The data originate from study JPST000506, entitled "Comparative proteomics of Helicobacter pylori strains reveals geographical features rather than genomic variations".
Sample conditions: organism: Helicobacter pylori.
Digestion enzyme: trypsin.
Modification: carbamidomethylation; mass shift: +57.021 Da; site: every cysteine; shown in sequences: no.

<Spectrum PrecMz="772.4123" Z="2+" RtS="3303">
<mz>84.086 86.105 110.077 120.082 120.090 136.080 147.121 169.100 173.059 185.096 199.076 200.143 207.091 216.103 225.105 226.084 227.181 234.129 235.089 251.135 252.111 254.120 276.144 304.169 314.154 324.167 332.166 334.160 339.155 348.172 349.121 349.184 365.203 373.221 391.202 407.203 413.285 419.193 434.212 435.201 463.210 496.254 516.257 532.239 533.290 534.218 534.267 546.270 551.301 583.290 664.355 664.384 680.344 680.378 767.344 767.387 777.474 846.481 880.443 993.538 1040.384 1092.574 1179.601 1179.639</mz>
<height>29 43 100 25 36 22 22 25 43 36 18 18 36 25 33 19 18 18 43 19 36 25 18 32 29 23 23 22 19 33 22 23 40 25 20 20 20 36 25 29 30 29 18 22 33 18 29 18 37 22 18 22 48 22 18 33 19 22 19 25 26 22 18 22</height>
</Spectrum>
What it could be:
  INHSVLLSPSFMAK	near certain
PTMs: none
Mass error: -8.3 ppm
Share of listed intensity explained: 38%
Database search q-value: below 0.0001
Neutral mass: 1542.810 Da
Order not fixed by the main ion series: I1-H3, M12-K14
Assignments: 120.082 (imm. F); 200.143 (a2); 324.167 (internal HSV); 332.166 (y3-NH3); 348.172 (b3-NH3); 349.184 (y3); 365.203 (b3); 419.193 (internal SPSF); 434.212 (b4-H2O); 435.201 (b4-NH3); 496.254 (y4); 533.290 (b5-H2O); 534.267 (b5-NH3); 551.301 (b5); 583.290 (y5); 664.384 (b6); 680.344 (y6); 767.387 (y7); 777.474 (b7); 846.481 (b8-H2O); 880.443 (y8); 993.538 (y9); 1092.574 (y10); 1179.639 (y11)